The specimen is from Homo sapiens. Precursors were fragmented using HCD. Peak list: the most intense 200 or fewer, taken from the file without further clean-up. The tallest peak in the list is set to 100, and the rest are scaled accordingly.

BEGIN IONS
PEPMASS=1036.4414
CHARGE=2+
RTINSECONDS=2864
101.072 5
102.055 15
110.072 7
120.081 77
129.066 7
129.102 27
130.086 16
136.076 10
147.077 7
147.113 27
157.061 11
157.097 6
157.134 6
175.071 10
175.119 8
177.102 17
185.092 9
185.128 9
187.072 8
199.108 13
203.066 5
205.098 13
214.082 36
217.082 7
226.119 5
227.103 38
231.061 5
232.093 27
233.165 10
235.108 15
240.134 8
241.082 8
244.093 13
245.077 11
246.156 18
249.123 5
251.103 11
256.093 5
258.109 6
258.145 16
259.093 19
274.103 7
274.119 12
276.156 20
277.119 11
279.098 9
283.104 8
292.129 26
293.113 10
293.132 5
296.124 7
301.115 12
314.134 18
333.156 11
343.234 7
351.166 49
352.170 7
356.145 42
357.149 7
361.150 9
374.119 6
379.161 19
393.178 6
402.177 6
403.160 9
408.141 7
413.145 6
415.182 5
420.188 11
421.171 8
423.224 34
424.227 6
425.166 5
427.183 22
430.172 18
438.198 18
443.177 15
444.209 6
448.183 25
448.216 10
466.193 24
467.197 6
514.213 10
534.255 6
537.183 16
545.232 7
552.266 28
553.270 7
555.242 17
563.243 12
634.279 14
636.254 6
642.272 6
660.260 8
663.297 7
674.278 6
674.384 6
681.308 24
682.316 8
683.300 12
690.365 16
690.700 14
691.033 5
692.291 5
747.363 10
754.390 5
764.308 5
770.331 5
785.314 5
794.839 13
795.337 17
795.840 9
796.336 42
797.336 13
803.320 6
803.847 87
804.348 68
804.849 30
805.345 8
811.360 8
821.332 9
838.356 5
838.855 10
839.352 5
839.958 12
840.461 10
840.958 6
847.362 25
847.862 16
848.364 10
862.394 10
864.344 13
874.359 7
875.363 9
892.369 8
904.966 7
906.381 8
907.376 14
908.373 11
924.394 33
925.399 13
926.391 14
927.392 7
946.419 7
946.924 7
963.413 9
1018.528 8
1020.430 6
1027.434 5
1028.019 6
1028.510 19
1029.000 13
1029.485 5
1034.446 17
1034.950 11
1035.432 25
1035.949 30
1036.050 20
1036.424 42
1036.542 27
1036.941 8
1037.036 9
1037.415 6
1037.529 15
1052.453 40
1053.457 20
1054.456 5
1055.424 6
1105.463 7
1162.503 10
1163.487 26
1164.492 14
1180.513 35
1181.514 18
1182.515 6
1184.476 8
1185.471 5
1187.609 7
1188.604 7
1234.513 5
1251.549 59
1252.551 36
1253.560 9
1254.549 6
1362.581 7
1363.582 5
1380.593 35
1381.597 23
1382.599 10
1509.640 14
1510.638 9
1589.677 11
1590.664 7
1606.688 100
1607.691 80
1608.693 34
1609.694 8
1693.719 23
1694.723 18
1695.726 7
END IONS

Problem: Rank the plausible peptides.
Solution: SSGFSPEEAQQQDEEFEK
How sure: secure, 99%

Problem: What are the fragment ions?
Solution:
101.07: Imm-Q
102.06: Imm-E
120.08: Imm-F
129.10: y(1)-H2O
130.09: y(1)-NH3
147.08: a(2)
147.11: y(1)
157.06: b(2)-H2O
157.10: internal SP-CO
175.07: b(2)
177.10: internal GF-CO
185.09: internal SP
199.11: internal PE-CO
205.10: internal GF
214.08: b(3)-H2O
217.08: internal DE-CO
227.10: internal PE
232.09: b(3)
235.11: internal FS
241.08: internal EE-H2O
244.09: internal QD
245.08: internal DE
249.12: internal EF-CO
258.15: y(2)-H2O
259.09: internal EE
274.12: internal SGF-H2O
276.16: y(2)
277.12: internal EF
292.13: internal SGF
293.13: internal SGF M+1
296.12: internal SPE-H2O
314.13: internal SPE
351.17: a(4)
352.17: a(4) M+1
356.15: internal PEE
357.15: internal PEE M+1
361.15: b(4)-H2O
374.12: internal DEE
379.16: b(4)
423.22: y(3)
424.23: y(3) M+1
427.18: internal PEEA
438.20: a(5)
443.18: internal SPEE
448.18: b(5)-H2O
466.19: b(5)
467.20: b(5) M+1
534.26: y(4)-H2O
545.23: b(6)-H2O
552.27: y(4)
553.27: y(4) M+1
555.24: internal PEEAQ
563.24: b(6)
663.30: y(5)-H2O
674.28: b(7)-H2O
681.31: y(5)
682.32: y(5) M+1
683.30: internal PEEAQQ
692.29: b(7)
794.84: y(13)-H2O++
795.34: y(13)-NH3++
795.84: y(13)-NH3++ M+1
796.34: y(6)
797.34: y(6) M+1
803.32: b(8)-H2O
803.85: y(13)++
804.35: y(13)++ M+1
804.85: y(13)++ M+2
805.35: y(13)++ M+3
821.33: b(8)
838.36: y(14)-H2O++
838.86: y(14)-NH3++
839.35: y(14)-NH3++ M+1
847.36: y(14)++
847.86: y(14)++ M+1
848.36: y(14)++ M+2
874.36: b(9)-H2O
892.37: b(9)
906.38: y(7)-H2O
907.38: y(7)-NH3
908.37: y(7)-NH3 M+1
924.39: y(7)
925.40: y(7) M+1
1020.43: b(10)
1027.43: p-H2O++
1034.45: y(8)-H2O
1052.45: y(8)
1053.46: y(8) M+1
1054.46: y(8) M+2
1162.50: y(9)-H2O
1163.49: y(9)-NH3
1164.49: y(9)-NH3 M+1
1180.51: y(9)
1181.51: y(9) M+1
1182.52: y(9) M+2
1234.51: y(10)-NH3
1251.55: y(10)
1252.55: y(10) M+1
1253.56: y(10) M+2
1362.58: y(11)-H2O
1363.58: y(11)-H2O M+1
1380.59: y(11)
1381.60: y(11) M+1
1382.60: y(11) M+2
1509.64: y(12)
1510.64: y(12) M+1
1606.69: y(13)
1607.69: y(13) M+1
1608.69: y(13) M+2
1609.69: y(13) M+3
1693.72: y(14)
1694.72: y(14) M+1
1695.73: y(14) M+2

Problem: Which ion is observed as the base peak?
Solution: The signal at m/z 1606.688 corresponds to y(13), namely the last 13 residues (PEEAQQQDEEFEK), charge 1+.

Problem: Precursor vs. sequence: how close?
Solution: Calc. m/z 1036.4400, error +1.4 ppm.

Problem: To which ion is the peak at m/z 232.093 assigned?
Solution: The ion b(3) gives the peak at m/z 232.093; it corresponds to the first 3 residues (SSG), charge 1+.